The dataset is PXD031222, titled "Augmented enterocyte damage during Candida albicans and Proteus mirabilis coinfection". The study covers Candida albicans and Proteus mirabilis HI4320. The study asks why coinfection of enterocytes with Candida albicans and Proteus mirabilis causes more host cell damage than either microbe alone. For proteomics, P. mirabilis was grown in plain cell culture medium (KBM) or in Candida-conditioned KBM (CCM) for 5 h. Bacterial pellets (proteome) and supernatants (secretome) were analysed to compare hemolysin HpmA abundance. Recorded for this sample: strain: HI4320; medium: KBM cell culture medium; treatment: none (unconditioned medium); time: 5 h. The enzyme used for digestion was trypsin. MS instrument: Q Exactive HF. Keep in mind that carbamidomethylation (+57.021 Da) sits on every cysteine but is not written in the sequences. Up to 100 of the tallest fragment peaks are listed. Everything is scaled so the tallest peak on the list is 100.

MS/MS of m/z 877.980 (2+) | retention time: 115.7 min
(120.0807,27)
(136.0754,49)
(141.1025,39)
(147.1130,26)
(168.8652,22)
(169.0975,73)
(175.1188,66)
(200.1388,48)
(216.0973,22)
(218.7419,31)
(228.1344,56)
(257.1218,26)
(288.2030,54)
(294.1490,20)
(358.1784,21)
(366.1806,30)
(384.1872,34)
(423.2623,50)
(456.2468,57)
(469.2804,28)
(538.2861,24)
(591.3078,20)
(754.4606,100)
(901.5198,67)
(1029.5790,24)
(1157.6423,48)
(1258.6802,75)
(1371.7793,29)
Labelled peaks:
ion	m/z
y_1	175.12
y_6	754.46
y_7	901.52
y_8	1029.58
y_9	1157.64
y_10	1258.68
y_11	1371.78
b_2	169.10
b_4	384.19
b_4-H2O	366.18
a_2	141.10
a_3	228.13
int(SQ)	216.10
int(QQ)	257.12
immonium F	120.08
What it could be:
* PASQLTQQFPQLLQR - 99%
Modified residues: none
Calculated mass: 1753.9475 Da
Share of listed intensity explained: 61%
Bonds covered: 8 of 14
Protein: Peptidoglycan O-acyl transferase (pacB, B4EY37)
Residues: 117-131
Species: Proteus mirabilis
Observed mass: 1753.945 Da